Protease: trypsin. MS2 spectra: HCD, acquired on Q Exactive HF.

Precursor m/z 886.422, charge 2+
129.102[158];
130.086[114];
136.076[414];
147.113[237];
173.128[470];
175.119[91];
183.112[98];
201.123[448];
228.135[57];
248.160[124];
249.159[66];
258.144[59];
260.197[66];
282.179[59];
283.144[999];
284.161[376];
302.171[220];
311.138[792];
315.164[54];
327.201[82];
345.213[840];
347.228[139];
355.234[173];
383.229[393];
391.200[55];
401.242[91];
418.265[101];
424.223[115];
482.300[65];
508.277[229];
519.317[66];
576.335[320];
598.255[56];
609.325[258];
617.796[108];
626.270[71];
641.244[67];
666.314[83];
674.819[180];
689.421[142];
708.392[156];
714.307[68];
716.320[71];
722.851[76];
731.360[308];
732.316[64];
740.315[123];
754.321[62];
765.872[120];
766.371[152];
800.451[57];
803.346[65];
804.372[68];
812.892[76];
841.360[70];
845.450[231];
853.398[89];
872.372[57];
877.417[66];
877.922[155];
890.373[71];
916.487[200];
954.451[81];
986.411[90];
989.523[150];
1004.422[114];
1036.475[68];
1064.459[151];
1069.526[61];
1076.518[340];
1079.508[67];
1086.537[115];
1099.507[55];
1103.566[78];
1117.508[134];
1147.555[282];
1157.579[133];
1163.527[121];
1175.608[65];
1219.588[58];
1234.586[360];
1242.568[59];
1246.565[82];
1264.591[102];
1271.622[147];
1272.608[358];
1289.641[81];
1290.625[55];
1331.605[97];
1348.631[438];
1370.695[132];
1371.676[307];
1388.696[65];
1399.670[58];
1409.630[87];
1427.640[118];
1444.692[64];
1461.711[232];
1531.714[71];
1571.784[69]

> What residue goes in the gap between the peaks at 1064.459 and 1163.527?
The peaks are 99.068 apart, matching valine (V) with residue mass 99.068.

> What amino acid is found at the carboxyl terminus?
Lysine (K).

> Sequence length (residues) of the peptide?
15 residues in total.

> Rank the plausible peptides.
FYLNSAC[+57.0215]AHVTYPTK (prob. 99%)

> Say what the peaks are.
- y1, 147.11
- y2, 248.16
- y3, 345.21
- y4, 508.28
- y5, 609.33
- y6, 708.39
- y7, 845.45
- y8, 916.49
- y9, 1076.52
- y10, 1147.56
- y11, 1234.59
- y11++, 617.80
- y12, 1348.63
- y12++, 674.82
- y13, 1461.71
- y13++, 731.36
- y14++, 812.89
- b2, 311.14
- b3, 424.22
- b9, 1064.46
- b10, 1163.53
- b12, 1427.64
- y1-H2O, 129.10
- y1-NH3, 130.09
- y3-H2O, 327.20
- y12-NH3, 1331.61
- y13-NH3, 1444.69
- y13-NH3++, 722.85
- b11-H2O, 1246.57
- b12-H2O, 1409.63
- b14-H2O++, 804.37
- a2, 283.14
- prec-H2O++, 877.42
- int(VT-CO), 173.13
- int(VT-H2O), 183.11
- int(VT), 201.12
- int(LN), 228.14
- int(LNS), 315.16
- int(YLN), 391.20
- immonium Y, 136.08